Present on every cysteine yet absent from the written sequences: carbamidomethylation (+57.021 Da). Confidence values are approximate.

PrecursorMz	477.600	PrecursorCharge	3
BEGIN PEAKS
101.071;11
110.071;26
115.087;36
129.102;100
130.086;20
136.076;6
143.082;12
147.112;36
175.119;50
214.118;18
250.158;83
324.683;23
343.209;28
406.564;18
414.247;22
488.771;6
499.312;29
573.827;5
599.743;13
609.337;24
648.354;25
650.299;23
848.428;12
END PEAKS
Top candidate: GGVAGIKAEPHAPAR
Estimated probability: 0.99
Mods: none | Elemental formula: C62H103N21O18 | Explained intensity: 41% | Backbone bonds with an ion: 8 of 14 | Source protein: 2,4-dienoyl-CoA reductase (fadH, Q88LC7) | Organism: Pseudomonas putida | Residues whose order the peaks leave open: G1-V3, G5-I6, A8-E9, P10-H11, P13-A14
Peak assignments:
y1	175.12
y3	343.21
imm H	110.07
y6	648.35
y12²⁺	609.34
y6²⁺	324.68
y4	414.25
y12³⁺	406.56
b3	214.12
y8	848.43
y9²⁺	488.77
y11²⁺	573.83

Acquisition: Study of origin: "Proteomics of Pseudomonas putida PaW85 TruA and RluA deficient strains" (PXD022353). The sample originates from Pseudomonas putida KT2440. Protein cleavage by trypsin. MS used: LTQ Orbitrap XL.